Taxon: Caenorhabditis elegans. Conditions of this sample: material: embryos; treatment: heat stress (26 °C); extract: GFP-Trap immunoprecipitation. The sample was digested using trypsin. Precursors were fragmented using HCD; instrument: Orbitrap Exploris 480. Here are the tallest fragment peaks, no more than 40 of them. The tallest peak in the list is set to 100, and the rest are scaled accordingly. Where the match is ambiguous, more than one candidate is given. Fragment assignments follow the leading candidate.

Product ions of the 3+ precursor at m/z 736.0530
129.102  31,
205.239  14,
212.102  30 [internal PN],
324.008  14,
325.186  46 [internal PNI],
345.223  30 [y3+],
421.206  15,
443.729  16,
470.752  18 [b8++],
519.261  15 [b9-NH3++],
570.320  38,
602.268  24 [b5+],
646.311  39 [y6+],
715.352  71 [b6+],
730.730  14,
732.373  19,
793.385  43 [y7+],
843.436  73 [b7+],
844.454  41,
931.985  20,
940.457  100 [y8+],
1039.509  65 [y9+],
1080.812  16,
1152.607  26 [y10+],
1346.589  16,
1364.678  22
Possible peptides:
- RC(cam)EGVIKPNIVFFGEDLGR | 0.99
Modified residues: carbamidomethylation on C2
Calculated monoisotopic mass: 2205.1365 Da
Mass error: +0.3 ppm
Matched intensity: 68%
Backbone bonds with an ion: 10 of 18
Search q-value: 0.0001
Source protein: NAD-dependent protein deacetylase sir-2.1 (sir-2.1, Q21921)
Residues: 289-307
Species: Caenorhabditis elegans
Observed mass: 2205.137 Da